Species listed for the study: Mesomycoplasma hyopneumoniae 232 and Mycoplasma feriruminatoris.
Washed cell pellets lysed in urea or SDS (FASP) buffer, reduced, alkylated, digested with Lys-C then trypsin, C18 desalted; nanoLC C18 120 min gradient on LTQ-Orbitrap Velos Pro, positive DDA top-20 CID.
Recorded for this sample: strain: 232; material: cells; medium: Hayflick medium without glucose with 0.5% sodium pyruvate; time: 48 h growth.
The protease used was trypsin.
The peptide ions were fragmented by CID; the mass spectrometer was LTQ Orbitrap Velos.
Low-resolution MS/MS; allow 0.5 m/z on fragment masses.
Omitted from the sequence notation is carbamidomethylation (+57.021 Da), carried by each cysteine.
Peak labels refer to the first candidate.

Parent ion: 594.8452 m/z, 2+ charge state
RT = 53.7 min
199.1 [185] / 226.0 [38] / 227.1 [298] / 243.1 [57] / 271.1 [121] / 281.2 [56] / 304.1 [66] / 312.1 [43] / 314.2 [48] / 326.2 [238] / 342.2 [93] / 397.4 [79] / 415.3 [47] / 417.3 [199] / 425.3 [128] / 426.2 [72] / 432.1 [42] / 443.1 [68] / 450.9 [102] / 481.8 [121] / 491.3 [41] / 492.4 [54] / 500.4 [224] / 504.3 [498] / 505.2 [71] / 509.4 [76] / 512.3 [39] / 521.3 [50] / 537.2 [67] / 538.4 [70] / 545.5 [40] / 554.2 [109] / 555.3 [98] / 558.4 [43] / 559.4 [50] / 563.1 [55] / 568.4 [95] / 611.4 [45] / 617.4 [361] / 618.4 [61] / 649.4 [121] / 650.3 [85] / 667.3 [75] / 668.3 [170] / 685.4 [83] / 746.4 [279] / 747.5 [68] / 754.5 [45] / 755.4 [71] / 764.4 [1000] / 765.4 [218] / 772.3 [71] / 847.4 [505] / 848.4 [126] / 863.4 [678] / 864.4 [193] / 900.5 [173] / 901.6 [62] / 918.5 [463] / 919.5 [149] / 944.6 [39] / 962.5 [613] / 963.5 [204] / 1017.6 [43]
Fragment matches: 764.4 y8 | 863.4 y9 | 962.5 y10 | 504.3 y5-17 | 227.1 b2 | 746.4 y8-18 | 326.2 b3 | 765.4 y8 13C | 963.5 y10 13C | 417.3 y4-17 | 864.4 y9 13C | 199.1 a2 | 668.3 b7 | 425.3 b4 | 649.4 y7 | 481.8 y10(2+) | 397.4 a4 | 755.4 b8 | 505.2 y5-17 13C | 538.4 y11(2+) | 747.5 y8-18 13C | 243.1 y2-17 | 521.3 y5 | 611.4 b6 | 512.3 a5
Rank 1: ILVVN[+0.9840]AGSSSIK
Probability correct: 0.98
Modified residues: deamidation on N5; Theoretical neutral mass: 1187.6762 Da; Error: -0.3 ppm; Explained intensity: 58%; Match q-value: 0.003; Protein: Acetate kinase (ackA, Q600F0); Position in protein: 5-16; Protein's organism: Mesomycoplasma hyopneumoniae; Observed mass: 1187.676 Da